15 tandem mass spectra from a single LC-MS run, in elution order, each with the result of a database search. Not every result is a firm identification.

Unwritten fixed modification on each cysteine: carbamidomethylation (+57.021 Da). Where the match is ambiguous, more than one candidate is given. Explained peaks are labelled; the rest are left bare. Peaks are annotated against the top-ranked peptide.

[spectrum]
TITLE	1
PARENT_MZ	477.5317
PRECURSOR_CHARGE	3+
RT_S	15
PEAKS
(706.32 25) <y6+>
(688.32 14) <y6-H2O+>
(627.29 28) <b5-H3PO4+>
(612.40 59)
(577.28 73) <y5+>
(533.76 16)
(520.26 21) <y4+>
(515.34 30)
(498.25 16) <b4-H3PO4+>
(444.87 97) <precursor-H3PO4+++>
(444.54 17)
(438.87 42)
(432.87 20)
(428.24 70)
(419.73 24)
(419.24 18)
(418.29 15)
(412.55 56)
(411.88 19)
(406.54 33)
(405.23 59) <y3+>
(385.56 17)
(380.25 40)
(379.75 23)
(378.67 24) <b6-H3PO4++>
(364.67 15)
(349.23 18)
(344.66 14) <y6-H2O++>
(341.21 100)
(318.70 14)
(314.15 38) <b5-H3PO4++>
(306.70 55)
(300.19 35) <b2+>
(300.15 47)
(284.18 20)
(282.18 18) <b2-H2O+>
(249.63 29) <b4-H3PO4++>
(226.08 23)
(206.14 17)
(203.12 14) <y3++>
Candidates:
  R(+6.02)HES(+79.97)EEGDSHR(+6.02) (99%)

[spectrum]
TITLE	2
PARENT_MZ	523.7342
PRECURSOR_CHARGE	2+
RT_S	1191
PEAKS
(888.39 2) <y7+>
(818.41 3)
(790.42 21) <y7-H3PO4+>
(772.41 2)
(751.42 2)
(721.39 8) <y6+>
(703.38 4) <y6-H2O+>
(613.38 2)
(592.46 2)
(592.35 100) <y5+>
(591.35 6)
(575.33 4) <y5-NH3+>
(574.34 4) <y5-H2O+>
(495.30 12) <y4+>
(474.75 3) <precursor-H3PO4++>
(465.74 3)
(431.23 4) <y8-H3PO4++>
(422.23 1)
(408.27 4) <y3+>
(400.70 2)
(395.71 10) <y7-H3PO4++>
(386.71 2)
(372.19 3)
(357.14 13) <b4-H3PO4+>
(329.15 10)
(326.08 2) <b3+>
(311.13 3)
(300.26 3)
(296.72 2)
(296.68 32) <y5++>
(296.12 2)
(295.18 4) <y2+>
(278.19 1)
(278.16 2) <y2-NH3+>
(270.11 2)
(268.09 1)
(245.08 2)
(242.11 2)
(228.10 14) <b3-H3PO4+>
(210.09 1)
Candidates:
  SAS(+79.97)EPSLNR(+6.02) (99%)

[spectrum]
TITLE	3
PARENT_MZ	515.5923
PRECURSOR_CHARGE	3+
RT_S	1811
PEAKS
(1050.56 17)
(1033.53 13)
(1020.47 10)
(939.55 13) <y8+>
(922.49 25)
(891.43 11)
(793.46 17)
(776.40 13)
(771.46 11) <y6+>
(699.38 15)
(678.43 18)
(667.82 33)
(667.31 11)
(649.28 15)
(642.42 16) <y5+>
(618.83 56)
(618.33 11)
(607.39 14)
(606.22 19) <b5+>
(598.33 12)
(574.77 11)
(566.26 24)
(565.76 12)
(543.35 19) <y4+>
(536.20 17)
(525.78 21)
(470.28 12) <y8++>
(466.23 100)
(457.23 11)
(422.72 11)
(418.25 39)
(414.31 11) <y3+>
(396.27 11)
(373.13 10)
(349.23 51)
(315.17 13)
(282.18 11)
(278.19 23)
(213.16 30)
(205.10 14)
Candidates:
  T(+79.97)PTPEPAEVETR(+6.02)K(+4.03) (45%)
  TPT(+79.97)PEPAEVETR(+6.02)K(+4.03) (35%)
  another sequence or form (20%)
Same sequence; the site is what is uncertain.

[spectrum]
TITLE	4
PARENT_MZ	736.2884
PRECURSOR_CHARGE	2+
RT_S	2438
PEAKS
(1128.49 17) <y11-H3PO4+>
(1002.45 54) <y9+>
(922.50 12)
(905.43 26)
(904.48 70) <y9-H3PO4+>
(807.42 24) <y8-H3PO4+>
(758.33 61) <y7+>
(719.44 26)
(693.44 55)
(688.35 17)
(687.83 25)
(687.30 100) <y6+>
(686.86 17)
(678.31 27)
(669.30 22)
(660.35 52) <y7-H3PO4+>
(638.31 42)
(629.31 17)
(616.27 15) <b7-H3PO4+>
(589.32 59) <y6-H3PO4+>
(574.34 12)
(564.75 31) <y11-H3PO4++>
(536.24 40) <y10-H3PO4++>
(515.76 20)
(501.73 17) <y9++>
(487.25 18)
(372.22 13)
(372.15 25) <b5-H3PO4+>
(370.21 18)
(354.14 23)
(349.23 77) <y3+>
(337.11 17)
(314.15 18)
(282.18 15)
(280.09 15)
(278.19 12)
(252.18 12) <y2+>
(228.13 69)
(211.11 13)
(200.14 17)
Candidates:
  TGSGS(+79.97)PFAGNS(+79.97)PAR(+6.02) (98%)

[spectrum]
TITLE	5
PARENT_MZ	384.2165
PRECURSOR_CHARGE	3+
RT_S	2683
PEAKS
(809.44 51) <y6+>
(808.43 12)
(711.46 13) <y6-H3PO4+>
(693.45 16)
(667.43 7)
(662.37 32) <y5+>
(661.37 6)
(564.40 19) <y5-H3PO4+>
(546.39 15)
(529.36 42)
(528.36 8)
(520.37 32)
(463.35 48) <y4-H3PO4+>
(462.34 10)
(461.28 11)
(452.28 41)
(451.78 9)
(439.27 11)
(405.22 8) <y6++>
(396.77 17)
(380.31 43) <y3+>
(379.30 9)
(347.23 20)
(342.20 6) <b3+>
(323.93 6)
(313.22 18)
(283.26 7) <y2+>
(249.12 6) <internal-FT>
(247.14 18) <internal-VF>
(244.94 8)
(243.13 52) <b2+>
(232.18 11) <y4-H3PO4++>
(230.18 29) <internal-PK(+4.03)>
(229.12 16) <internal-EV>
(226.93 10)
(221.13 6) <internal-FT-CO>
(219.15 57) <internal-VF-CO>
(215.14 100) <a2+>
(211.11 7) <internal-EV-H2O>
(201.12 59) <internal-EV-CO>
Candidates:
  LEVFTT(+79.97)PK(+4.03)K(+4.03) (98%)

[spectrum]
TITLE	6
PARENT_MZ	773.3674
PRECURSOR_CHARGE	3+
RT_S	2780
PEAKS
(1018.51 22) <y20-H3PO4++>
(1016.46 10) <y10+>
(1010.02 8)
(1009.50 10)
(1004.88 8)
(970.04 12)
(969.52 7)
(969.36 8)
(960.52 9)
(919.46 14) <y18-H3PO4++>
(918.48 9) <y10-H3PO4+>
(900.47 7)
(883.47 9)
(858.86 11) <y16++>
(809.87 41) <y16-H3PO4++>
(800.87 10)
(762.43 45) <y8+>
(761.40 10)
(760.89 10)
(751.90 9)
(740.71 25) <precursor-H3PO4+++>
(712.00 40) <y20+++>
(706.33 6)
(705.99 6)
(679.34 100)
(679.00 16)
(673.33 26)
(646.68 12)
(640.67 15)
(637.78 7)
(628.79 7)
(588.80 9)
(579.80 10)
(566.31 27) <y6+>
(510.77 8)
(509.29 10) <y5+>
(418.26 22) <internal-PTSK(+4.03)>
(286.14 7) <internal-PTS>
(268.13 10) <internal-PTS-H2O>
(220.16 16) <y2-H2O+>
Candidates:
  ALPTSK(+4.03)PEGS(+79.97)LHSS(+79.97)PVGPSSSK(+4.03) (70%)
  ALPTSK(+4.03)PEGS(+79.97)LHS(+79.97)SPVGPSSSK(+4.03) (15%)
Same sequence; the site is what is uncertain.

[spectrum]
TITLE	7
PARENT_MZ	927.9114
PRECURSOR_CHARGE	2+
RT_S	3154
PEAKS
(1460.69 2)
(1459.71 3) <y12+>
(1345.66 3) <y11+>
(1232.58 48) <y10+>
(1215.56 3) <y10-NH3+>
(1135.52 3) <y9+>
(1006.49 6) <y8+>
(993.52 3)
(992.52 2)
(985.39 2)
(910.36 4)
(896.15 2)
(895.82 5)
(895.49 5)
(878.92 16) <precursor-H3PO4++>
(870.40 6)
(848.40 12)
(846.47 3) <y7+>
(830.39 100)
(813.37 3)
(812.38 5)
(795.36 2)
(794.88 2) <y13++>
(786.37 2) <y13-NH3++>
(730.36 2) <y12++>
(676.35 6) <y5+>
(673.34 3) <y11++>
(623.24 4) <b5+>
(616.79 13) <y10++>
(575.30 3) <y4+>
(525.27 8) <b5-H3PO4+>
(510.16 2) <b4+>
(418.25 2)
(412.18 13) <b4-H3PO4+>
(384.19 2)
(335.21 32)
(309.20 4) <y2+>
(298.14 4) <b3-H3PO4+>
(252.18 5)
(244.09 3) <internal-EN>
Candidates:
  S(+79.97)VENLPECGITHEQR(+6.02) (99%)

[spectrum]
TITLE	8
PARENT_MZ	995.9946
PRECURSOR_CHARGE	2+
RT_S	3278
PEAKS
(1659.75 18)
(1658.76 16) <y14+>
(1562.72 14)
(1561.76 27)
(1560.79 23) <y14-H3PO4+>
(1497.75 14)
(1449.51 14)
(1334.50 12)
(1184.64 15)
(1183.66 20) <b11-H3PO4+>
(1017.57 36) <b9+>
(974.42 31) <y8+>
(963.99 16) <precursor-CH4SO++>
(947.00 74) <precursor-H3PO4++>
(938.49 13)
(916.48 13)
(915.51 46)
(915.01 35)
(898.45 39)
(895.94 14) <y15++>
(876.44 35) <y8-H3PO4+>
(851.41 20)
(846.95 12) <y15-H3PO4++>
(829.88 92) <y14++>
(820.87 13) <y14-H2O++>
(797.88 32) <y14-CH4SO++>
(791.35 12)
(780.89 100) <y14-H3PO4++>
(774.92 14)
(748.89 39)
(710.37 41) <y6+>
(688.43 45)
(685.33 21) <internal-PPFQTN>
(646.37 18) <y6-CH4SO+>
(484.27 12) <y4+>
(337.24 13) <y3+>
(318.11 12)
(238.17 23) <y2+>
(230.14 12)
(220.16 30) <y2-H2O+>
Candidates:
  LSK(+4.03)PPFQTNPS(+79.97)PEM(+15.99)VSK(+4.03) (90%)

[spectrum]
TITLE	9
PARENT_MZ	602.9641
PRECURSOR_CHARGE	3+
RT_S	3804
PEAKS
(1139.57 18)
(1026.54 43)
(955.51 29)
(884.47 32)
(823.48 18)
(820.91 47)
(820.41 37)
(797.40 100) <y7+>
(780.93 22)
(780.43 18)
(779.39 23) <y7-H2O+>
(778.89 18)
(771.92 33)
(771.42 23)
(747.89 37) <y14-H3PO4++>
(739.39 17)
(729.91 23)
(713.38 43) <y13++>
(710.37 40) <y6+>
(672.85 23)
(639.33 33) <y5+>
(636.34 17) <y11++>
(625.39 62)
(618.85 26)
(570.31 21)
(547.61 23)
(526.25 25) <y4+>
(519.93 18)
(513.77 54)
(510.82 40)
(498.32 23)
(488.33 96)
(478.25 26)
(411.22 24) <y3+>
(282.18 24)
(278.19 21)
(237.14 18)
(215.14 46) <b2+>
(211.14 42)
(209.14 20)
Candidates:
  TLS(+79.97)PGK(+4.03)ENVSALDMEK(+4.03) (99%)

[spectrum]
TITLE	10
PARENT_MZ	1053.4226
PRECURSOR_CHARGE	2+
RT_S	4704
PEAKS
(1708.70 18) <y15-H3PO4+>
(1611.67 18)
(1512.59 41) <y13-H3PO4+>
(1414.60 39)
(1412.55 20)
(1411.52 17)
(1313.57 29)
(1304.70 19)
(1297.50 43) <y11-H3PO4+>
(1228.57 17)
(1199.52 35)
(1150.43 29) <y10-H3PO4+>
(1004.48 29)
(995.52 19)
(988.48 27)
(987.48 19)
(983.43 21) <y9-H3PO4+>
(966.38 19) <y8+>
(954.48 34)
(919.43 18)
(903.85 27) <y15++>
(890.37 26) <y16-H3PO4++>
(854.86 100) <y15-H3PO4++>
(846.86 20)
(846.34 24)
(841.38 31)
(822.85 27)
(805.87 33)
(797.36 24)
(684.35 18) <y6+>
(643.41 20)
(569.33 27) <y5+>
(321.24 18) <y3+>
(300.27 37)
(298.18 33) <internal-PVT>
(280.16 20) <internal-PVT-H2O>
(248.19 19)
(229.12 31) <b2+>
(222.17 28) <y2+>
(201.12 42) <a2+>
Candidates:
  EVAPVTNFS(+79.97)DS(+79.97)DDTM(+15.99)VAK(+4.03) (98%)

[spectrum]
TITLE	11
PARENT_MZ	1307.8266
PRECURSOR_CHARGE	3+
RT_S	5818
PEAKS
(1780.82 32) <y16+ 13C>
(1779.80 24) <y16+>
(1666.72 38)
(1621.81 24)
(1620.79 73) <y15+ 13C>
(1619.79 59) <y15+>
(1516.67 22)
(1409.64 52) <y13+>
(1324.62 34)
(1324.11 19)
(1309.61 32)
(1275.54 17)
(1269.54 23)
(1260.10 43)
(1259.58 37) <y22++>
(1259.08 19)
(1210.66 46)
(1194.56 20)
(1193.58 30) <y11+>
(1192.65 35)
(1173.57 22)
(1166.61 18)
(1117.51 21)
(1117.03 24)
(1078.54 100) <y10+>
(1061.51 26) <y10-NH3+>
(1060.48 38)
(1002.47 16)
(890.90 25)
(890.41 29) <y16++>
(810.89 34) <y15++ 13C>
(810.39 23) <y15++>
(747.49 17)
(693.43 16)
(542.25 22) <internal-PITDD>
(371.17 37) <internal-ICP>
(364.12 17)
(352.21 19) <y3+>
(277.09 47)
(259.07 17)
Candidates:
  AGHDGDS(+79.97)DGDS(+79.97)DDEEGYFICPITDDPSSNQNVNSK(+4.03) (45%)
  AGHDGDS(+79.97)DGDSDDEEGY(+79.97)FICPITDDPSSNQNVNSK(+4.03) (10%)
  AGHDGDSDGDS(+79.97)DDEEGY(+79.97)FICPITDDPSSNQNVNSK(+4.03) (5%)
  another sequence or form (40%)
Same sequence; the site is what is uncertain.

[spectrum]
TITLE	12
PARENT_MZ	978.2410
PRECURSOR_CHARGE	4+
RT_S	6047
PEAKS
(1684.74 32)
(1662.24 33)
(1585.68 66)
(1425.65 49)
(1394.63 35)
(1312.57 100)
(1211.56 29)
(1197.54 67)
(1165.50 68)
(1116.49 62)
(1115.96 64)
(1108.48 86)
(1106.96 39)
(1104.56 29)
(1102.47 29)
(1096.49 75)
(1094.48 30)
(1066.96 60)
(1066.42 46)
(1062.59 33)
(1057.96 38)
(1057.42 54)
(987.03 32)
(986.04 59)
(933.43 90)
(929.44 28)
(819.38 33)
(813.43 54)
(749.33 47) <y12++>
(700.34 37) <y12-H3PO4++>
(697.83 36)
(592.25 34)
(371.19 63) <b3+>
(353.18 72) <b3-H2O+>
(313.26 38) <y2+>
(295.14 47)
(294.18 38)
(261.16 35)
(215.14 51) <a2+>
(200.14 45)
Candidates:
  EIQISPSPK(+4.03)PHASLPPLPLYDQPPSS(+79.97)PYPS(+79.97)PDK(+4.03)R(+6.02) (25%)
  EIQISPSPK(+4.03)PHASLPPLPLYDQPPS(+79.97)S(+79.97)PYPSPDK(+4.03)R(+6.02) (10%)
  EIQISPSPK(+4.03)PHASLPPLPLYDQPPS(+79.97)SPYPS(+79.97)PDK(+4.03)R(+6.02) (10%)
  another sequence or form (55%)
Same sequence; the site is what is uncertain.

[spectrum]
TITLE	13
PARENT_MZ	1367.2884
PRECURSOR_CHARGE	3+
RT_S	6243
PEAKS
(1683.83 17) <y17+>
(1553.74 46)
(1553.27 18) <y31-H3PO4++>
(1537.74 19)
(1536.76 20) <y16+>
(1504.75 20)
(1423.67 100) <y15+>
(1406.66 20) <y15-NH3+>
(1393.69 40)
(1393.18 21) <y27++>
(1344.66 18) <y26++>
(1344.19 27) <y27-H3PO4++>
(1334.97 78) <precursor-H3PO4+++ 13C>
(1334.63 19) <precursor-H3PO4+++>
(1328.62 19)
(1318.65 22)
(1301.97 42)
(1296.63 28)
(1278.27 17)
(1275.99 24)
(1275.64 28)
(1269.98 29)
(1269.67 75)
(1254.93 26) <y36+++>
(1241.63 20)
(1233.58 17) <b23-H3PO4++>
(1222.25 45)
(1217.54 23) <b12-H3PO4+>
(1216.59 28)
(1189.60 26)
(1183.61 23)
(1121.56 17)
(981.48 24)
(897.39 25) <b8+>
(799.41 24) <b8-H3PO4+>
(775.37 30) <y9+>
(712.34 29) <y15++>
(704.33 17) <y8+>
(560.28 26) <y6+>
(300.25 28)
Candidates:
  AVS(+79.97)PPHLDGPPS(+79.97)PRS(+79.97)PVIGSEVFLPNSNHVASGAGEAGR (40%)
  AVS(+79.97)PPHLDGPPS(+79.97)PRSPVIGS(+79.97)EVFLPNSNHVASGAGEAGR (10%)
  another sequence or form (50%)
Same sequence; the site is what is uncertain.

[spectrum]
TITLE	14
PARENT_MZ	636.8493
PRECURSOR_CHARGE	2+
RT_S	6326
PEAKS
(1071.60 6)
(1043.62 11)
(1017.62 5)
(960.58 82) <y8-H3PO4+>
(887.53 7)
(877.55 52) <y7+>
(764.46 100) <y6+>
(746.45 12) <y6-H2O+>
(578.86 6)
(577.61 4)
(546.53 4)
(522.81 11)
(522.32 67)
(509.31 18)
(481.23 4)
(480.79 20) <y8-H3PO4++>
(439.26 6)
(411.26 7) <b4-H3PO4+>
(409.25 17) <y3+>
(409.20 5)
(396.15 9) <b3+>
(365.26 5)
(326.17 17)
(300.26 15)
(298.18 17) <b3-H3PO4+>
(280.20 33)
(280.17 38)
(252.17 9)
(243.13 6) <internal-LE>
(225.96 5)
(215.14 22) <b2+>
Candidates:
  LTT(+79.97)LELLEVR(+6.02) (99%)

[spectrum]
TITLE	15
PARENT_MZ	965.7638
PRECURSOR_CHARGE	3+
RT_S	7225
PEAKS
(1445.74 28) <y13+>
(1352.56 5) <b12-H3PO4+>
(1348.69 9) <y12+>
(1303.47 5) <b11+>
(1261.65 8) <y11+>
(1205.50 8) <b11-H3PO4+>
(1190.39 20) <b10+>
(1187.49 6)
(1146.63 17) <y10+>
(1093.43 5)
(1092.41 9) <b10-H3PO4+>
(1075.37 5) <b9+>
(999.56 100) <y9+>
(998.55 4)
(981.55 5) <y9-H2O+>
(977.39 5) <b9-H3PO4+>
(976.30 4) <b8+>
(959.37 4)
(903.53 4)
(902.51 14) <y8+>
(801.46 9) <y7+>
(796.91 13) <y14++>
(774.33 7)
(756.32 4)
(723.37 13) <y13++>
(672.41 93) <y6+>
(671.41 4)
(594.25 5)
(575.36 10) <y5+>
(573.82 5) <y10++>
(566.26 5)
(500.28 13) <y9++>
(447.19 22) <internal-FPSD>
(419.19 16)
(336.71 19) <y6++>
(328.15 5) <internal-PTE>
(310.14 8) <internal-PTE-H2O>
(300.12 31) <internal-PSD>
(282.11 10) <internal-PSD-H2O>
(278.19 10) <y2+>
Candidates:
  TS(+79.97)FDQDSDVDIFPSDFPTEPPSLPR(+6.02) (40%)
  T(+79.97)SFDQDSDVDIFPSDFPTEPPSLPR(+6.02) (30%)
  TSFDQDS(+79.97)DVDIFPSDFPTEPPSLPR(+6.02) (30%)
Same sequence; the site is what is uncertain.

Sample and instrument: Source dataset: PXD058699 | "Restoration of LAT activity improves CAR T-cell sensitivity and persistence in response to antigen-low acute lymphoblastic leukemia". The biological material was derived from Homo sapiens. Sample details: strain: Jurkat (CD22BBz CAR clone) co-incubated with NALM6; material: cells; time: 15 min co-incubation; extract: phosphopeptides (TiO2 and Fe-NTA enrichment); fraction: high pH fraction 5. Cleavage enzyme: trypsin. Fragment spectra were generated by HCD and measured on Q Exactive HF-X.